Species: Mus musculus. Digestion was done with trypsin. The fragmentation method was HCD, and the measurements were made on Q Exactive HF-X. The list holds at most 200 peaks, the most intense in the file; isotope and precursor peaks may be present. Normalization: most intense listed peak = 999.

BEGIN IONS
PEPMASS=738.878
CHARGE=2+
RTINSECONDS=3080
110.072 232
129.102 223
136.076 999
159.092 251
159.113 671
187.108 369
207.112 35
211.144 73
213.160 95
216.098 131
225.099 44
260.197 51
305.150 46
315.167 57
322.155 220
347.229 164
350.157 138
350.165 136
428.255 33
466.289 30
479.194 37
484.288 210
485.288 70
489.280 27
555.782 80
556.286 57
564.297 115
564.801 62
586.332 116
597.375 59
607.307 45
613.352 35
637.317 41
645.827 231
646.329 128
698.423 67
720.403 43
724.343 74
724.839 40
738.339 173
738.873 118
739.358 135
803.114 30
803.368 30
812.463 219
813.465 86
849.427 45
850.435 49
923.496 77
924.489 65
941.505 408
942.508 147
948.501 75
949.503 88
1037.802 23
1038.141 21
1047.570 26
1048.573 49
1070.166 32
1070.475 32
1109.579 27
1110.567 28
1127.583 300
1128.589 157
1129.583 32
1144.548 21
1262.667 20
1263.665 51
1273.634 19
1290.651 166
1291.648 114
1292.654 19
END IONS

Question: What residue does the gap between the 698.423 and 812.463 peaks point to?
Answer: Gap: 114.040 | Match: asparagine (N) | Residue mass: 114.043

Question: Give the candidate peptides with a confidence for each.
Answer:
1. SVYWENTLHSLK [0.99]

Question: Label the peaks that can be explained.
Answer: 110.07 = imm(H) | 129.10 = y1-H2O | 136.08 = imm(Y) | 159.09 = imm(W) | 159.11 = a2 | 187.11 = b2 | 216.10 = int NT | 225.10 = int HS | 260.20 = y2 | 347.23 = y3 | 479.19 = int YWE | 484.29 = y4 | 485.29 = y4 M+1 | 555.78 = y9-NH3²⁺ | 556.29 = y9-NH3²⁺ M+1 | 564.30 = y9²⁺ | 564.80 = y9²⁺ M+1 | 597.38 = y5 | 637.32 = y10-NH3²⁺ | 645.83 = y10²⁺ | 646.33 = y10²⁺ M+1 | 698.42 = y6 | 738.87 = p²⁺ | 812.46 = y7 | 813.47 = y7 M+1 | 923.50 = y8-H2O | 941.51 = y8 | 942.51 = y8 M+1 | 1109.58 = y9-H2O | 1110.57 = y9-NH3 | 1127.58 = y9 | 1128.59 = y9 M+1 | 1129.58 = y9 M+2 | 1290.65 = y10 | 1291.65 = y10 M+1 | 1292.65 = y10 M+2

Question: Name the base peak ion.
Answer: The peak at m/z 136.076 comes from imm(Y), that is, the immonium ion of tyrosine.

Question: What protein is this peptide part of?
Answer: Nuclear pore complex protein Nup107 (Nup107, Q8BH74), residues 295 to 306.

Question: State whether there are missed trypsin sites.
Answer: Count: 0.